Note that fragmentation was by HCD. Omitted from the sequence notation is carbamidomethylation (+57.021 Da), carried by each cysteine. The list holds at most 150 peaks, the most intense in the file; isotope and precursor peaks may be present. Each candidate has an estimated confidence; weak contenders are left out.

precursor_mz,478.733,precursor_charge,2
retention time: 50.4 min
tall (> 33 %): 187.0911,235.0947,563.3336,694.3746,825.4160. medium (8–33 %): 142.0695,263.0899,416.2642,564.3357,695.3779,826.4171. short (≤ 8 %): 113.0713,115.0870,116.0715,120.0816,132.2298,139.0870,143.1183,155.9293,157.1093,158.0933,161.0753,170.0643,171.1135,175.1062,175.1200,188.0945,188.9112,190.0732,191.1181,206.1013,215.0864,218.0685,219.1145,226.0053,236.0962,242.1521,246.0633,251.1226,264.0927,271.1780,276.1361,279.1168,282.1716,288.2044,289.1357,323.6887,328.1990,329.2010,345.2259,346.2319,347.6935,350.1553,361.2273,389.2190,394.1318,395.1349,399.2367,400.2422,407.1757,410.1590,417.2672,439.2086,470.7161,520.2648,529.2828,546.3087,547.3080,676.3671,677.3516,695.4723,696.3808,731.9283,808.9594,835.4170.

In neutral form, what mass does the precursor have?
The calculation (m/z − 1.00728) × 2 returns 955.451 Da.

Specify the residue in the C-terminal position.
Arginine, R.

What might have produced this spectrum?
MMMFAGLR
Match confidence: firm
Other possibilities: none

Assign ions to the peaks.
120.0816 [imm(F)], 143.1183 [internal GL-CO], 157.1093 [y1-H2O+], 158.0933 [y1-NH3+], 171.1135 [internal GL], 175.1200 [y1+], 191.1181 [internal FA-CO], 219.1145 [internal FA], 235.0947 [a2+], 236.0962 [a2+ M+1], 242.1521 [internal AGL], 251.1226 [internal MF-CO], 263.0899 [b2+], 264.0927 [b2+ M+1], 271.1780 [y2-NH3+], 276.1361 [internal FAG], 279.1168 [internal MF], 282.1716 [y5++], 288.2044 [y2+], 328.1990 [y3-NH3+], 329.2010 [y3-NH3+ M+1], 345.2259 [y3+], 346.2319 [y3+ M+1], 347.6935 [y6++], 350.1553 [internal MFA], 389.2190 [internal FAGL], 394.1318 [b3+], 395.1349 [b3+ M+1], 399.2367 [y4-NH3+], 400.2422 [y4-NH3+ M+1], 407.1757 [internal MFAG], 410.1590 [internal MMF], 416.2642 [y4+], 417.2672 [y4+ M+1], 546.3087 [y5-NH3+], 547.3080 [y5-NH3+ M+1], 563.3336 [y5+], 564.3357 [y5+ M+1], 677.3516 [y6-NH3+], 694.3746 [y6+], 695.3779 [y6+ M+1], 696.3808 [y6+ M+2], 825.4160 [y7+], 826.4171 [y7+ M+1]

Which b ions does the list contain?
b2 and b3.

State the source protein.
Sodium/hydrogen exchanger 6 (SLC9A6, Q92581), residues 483 to 490.

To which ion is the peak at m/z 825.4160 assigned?
The peak at m/z 825.4160 belongs to y7+, i.e. the last 7 residues (MMFAGLR), charge 1+.